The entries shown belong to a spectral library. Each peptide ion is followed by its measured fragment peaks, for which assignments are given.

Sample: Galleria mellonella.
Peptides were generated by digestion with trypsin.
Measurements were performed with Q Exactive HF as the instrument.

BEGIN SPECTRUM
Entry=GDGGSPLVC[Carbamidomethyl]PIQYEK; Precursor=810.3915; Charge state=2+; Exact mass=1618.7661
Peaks
m/z=202.08; ab=77; annotation=a_3
m/z=211.14; ab=420; annotation=int(PL)
m/z=213.16; ab=101; annotation=int(LV)
m/z=230.08; ab=64; annotation=b_3
m/z=241.09; ab=82
m/z=243.13; ab=93
m/z=244.17; ab=236
m/z=247.11; ab=89
m/z=254.08; ab=47
m/z=258.15; ab=94; annotation=y_2-H2O
m/z=260.11; ab=46
m/z=269.09; ab=52; annotation=b_4-H2O
m/z=276.16; ab=85; annotation=y_2
m/z=280.17; ab=49; annotation=int(SPL-H2O)
m/z=287.10; ab=47; annotation=b_4
m/z=298.18; ab=74; annotation=int(SPL)
m/z=299.10; ab=90
m/z=310.12; ab=78
m/z=310.21; ab=174; annotation=int(PLV)
m/z=311.10; ab=76
m/z=326.24; ab=92
m/z=328.13; ab=67
m/z=338.11; ab=115
m/z=339.20; ab=197; annotation=int(PIQ)
m/z=342.20; ab=61
m/z=356.12; ab=233; annotation=b_5-H2O
m/z=356.22; ab=127
m/z=357.25; ab=111
m/z=371.18; ab=182; annotation=int(C[Carbamidomethyl]PI)
m/z=374.13; ab=122; annotation=b_5
m/z=383.19; ab=50
m/z=427.29; ab=72
m/z=439.22; ab=227; annotation=y_3
m/z=442.25; ab=47
m/z=453.17; ab=51; annotation=b_6-H2O
m/z=455.29; ab=527
m/z=469.30; ab=58
m/z=470.24; ab=145; annotation=int(PLVC[Carbamidomethyl])
m/z=486.30; ab=49
m/z=499.23; ab=156; annotation=int(C[Carbamidomethyl]PIQ)
m/z=502.27; ab=55; annotation=int(PIQY)
m/z=540.38; ab=74
m/z=549.27; ab=87; annotation=y_4-H2O
m/z=550.25; ab=152; annotation=y_4-NH3
m/z=566.26; ab=112; annotation=b_7-H2O
m/z=567.28; ab=278; annotation=y_4
m/z=568.37; ab=131
m/z=584.27; ab=63; annotation=b_7
m/z=599.38; ab=51
m/z=623.83; ab=317; annotation=y_10²⁺
m/z=631.31; ab=94; annotation=int(PIQYE)
m/z=662.30; ab=77
m/z=665.33; ab=80; annotation=b_8-H2O
m/z=680.37; ab=115
m/z=683.34; ab=76; annotation=b_8
m/z=777.42; ab=867; annotation=y_6
m/z=791.33; ab=77
m/z=808.44; ab=80
m/z=919.43; ab=85; annotation=y_7-H2O
m/z=920.43; ab=156; annotation=y_7-NH3
m/z=937.45; ab=999; annotation=y_7
m/z=1036.52; ab=627; annotation=y_8
m/z=1149.60; ab=194; annotation=y_9
m/z=1246.65; ab=698; annotation=y_10
END SPECTRUM
Certainty: 99%

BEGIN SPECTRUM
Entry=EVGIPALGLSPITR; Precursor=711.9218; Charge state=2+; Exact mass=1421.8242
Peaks
m/z=201.12; ab=91; annotation=a_2
m/z=211.11; ab=149; annotation=b_2-H2O
m/z=211.14; ab=11; annotation=int(IP)
m/z=227.10; ab=17
m/z=229.12; ab=55; annotation=b_2
m/z=239.11; ab=45
m/z=240.14; ab=65
m/z=244.17; ab=35
m/z=268.13; ab=91; annotation=b_3-H2O
m/z=282.18; ab=25; annotation=int(IPA)
m/z=284.12; ab=14
m/z=286.14; ab=204; annotation=b_3
m/z=326.17; ab=15
m/z=339.20; ab=25; annotation=int(GIPA)
m/z=353.22; ab=64
m/z=357.25; ab=32
m/z=371.23; ab=62; annotation=a_4
m/z=381.21; ab=15; annotation=b_4-H2O
m/z=399.23; ab=18; annotation=b_4
m/z=402.18; ab=24
m/z=424.29; ab=16
m/z=452.29; ab=13; annotation=int(PALGL)
m/z=468.29; ab=13
m/z=469.28; ab=26; annotation=y_4-NH3
m/z=486.30; ab=44; annotation=y_4
m/z=512.81; ab=51; annotation=y_10²⁺
m/z=539.32; ab=18; annotation=int(PALGLS)
m/z=573.34; ab=65; annotation=y_5
m/z=580.33; ab=11
m/z=650.33; ab=11
m/z=686.42; ab=29; annotation=y_6
m/z=743.44; ab=178; annotation=y_7
m/z=762.44; ab=12
m/z=856.53; ab=117; annotation=y_8
m/z=894.40; ab=15
m/z=922.52; ab=25
m/z=927.56; ab=69; annotation=y_9
m/z=932.55; ab=19
m/z=1006.61; ab=18; annotation=y_10-H2O
m/z=1007.60; ab=29
m/z=1021.59; ab=27
m/z=1024.62; ab=999; annotation=y_10
m/z=1061.59; ab=10
m/z=1062.60; ab=10
m/z=1184.65; ab=49
m/z=1194.73; ab=36; annotation=y_12
END SPECTRUM
Certainty: 99%

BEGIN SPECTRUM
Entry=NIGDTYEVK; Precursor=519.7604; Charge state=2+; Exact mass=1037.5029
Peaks
m/z=200.14; ab=999; annotation=a_2
m/z=201.12; ab=33
m/z=211.11; ab=22; annotation=b_2-NH3
m/z=228.14; ab=97; annotation=b_2
m/z=228.17; ab=25; annotation=y_2-H2O
m/z=237.12; ab=46; annotation=int(TY-CO)
m/z=246.16; ab=12
m/z=246.18; ab=203; annotation=y_2
m/z=247.11; ab=15; annotation=int(TY-H2O)
m/z=251.10; ab=19
m/z=256.09; ab=34; annotation=int(GDT-H2O)
m/z=265.12; ab=64; annotation=int(TY)
m/z=274.10; ab=89; annotation=int(GDT)
m/z=293.11; ab=90; annotation=int(YE)
m/z=299.06; ab=12
m/z=302.10; ab=18
m/z=347.13; ab=11
m/z=357.21; ab=84; annotation=y_3-H2O
m/z=358.13; ab=15
m/z=362.14; ab=19
m/z=366.13; ab=14
m/z=375.22; ab=73; annotation=y_3
m/z=376.15; ab=17; annotation=int(TYE-H2O)
m/z=379.16; ab=20
m/z=385.14; ab=13
m/z=391.16; ab=35
m/z=392.18; ab=23; annotation=int(YEV)
m/z=394.16; ab=76; annotation=int(TYE)
m/z=397.18; ab=28
m/z=409.17; ab=31
m/z=419.16; ab=60
m/z=437.17; ab=45; annotation=int(GDTY)
m/z=467.18; ab=14
m/z=467.73; ab=58
m/z=484.20; ab=22; annotation=b_5-NH3
m/z=493.23; ab=19; annotation=int(TYEV)
m/z=502.73; ab=31
m/z=503.18; ab=18
m/z=509.19; ab=16; annotation=int(DTYE)
m/z=522.19; ab=11
m/z=532.24; ab=14
m/z=538.22; ab=31
m/z=538.29; ab=76; annotation=y_4
m/z=548.20; ab=88
m/z=560.24; ab=11
m/z=566.21; ab=126
m/z=602.25; ab=15
m/z=612.24; ab=11
m/z=619.27; ab=12
m/z=620.26; ab=18
m/z=629.26; ab=12
m/z=630.25; ab=14
m/z=637.29; ab=20
m/z=639.34; ab=132; annotation=y_5
m/z=647.27; ab=38; annotation=b_6-NH3
m/z=665.28; ab=46
m/z=689.28; ab=38
m/z=754.36; ab=56; annotation=y_6
m/z=759.29; ab=11
m/z=793.38; ab=46; annotation=y_7-H2O
m/z=811.38; ab=659; annotation=y_7
m/z=821.37; ab=16
m/z=924.46; ab=17; annotation=y_8
m/z=934.45; ab=73
END SPECTRUM
Certainty: 99%